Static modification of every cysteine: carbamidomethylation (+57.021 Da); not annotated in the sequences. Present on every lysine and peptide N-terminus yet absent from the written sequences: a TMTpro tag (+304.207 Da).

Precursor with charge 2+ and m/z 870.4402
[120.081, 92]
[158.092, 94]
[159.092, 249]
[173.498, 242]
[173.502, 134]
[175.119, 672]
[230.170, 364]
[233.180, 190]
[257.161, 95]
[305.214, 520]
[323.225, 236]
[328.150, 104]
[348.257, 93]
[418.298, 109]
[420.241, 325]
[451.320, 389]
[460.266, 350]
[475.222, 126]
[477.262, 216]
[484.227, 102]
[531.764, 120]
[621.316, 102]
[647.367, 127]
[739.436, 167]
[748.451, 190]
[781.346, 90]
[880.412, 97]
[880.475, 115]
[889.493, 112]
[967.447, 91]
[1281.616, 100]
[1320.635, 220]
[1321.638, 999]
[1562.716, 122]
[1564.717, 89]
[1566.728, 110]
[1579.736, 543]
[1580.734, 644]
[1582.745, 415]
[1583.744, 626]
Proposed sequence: DGSGCVSLAEWVR
ID confidence: confident
Elemental formula: C68[13C]7H119N19[15N]2O24S
Precursor mass error: +1.5 ppm
Matched intensity: 32%
Backbone bonds with an ion: 8 of 12
Observed mass: 1738.866 Da
Labelled peaks:
[120.081, 92] [?]
[158.092, 94] [y1-NH3]
[159.092, 249] [W immonium]
[173.498, 242] [?]
[173.502, 134] [?]
[175.119, 672] [y1]
[230.170, 364] [?]
[233.180, 190] [?]
[257.161, 95] [y2-NH3]
[305.214, 520] [intact tag]
[323.225, 236] [?]
[328.150, 104] [?]
[348.257, 93] [?]
[418.298, 109] [?]
[420.241, 325] [b1]
[451.320, 389] [?]
[460.266, 350] [y3]
[475.222, 126] [?]
[477.262, 216] [b2]
[484.227, 102] [?]
[531.764, 120] [?]
[621.316, 102] [b4]
[647.367, 127] [?]
[739.436, 167] [?]
[748.451, 190] [?]
[781.346, 90] [b5]
[880.412, 97] [b6]
[880.475, 115] [?]
[889.493, 112] [?]
[967.447, 91] [b7]
[1281.616, 100] [?]
[1320.635, 220] [y12]
[1321.638, 999] [?]
[1562.716, 122] [?]
[1564.717, 89] [?]
[1566.728, 110] [?]
[1579.736, 543] [?]
[1580.734, 644] [?]
[1582.745, 415] [?]
[1583.744, 626] [?]

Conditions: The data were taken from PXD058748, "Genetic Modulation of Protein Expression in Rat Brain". Sample: Rattus norvegicus. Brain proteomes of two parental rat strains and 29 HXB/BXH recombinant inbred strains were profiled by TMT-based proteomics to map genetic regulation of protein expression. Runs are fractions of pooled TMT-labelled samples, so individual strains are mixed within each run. Whole brain lysed in urea, Lys-C and trypsin digestion, 11-plex or 16-plex TMT labelling, offline basic reversed-phase fractionation, acidic LC-MS/MS on Orbitrap Fusion. Enzyme: trypsin. Peptides were fragmented with HCD and the spectra were recorded on Orbitrap Fusion.